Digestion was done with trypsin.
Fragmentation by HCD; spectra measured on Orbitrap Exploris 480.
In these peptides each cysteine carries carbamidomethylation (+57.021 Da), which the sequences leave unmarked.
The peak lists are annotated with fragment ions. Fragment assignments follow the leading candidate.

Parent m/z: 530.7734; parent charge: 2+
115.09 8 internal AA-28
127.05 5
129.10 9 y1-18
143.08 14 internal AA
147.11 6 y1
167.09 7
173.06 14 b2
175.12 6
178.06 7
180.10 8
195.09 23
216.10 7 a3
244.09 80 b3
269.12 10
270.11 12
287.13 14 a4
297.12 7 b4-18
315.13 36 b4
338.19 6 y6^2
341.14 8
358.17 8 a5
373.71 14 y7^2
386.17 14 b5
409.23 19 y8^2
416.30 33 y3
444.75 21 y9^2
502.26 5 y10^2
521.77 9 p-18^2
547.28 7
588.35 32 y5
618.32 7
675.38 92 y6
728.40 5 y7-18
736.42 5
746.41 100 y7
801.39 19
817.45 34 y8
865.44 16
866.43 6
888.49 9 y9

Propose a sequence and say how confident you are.
#1 GDAAASGDLRK, probability 99%

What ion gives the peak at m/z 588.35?
m/z 588.35 is due to y5, that is, the last 5 residues (GDLRK), charge 1+.

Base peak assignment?
The peak at m/z 746.41 belongs to y7, i.e. the last 7 residues (ASGDLRK), charge 1+.